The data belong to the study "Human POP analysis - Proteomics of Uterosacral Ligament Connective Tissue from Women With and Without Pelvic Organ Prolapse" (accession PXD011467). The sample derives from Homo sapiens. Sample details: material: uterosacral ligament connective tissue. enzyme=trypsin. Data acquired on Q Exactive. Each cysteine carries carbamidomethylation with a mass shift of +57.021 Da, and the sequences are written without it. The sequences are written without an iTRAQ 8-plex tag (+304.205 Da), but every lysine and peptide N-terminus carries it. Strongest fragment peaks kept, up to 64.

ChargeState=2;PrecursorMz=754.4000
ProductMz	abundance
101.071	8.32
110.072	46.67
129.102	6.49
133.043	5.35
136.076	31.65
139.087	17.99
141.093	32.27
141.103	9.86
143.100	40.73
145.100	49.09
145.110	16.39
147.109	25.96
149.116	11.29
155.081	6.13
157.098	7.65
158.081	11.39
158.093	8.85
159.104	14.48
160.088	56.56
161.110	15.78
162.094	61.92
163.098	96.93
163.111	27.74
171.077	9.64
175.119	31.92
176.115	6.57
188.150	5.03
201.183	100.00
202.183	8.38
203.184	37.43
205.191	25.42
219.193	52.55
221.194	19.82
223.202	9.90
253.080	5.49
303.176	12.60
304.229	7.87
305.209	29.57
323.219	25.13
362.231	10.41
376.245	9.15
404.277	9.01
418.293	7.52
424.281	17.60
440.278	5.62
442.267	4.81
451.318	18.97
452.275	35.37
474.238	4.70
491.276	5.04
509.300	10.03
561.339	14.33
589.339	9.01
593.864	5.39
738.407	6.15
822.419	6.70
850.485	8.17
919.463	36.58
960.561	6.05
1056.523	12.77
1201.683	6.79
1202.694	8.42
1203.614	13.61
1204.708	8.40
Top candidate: FHPGLGYEQR
Confidence in the match: 0.99
Modifications: only the fixed ones
Chemical formula: C62[13C]7H102N19[15N]O18
Calculated mass: 1506.7886 Da
Backbone bonds with an ion: 4 of 9
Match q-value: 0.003
From protein: Prostaglandin F2 receptor negative regulator (PTGFRN, Q9P2B2)
Location: 205-214
Order not fixed by the main ion series: P3-E8
Ion assignments: 101.071 (imm. Q) | 110.072 (imm. H) | 136.076 (imm. Y) | 158.093 (y1-NH3) | 175.119 (y1) | 303.176 (y2) | 424.281 (a1) | 561.339 (a2) | 589.339 (b2) | 919.463 (y8) | 1056.523 (y9)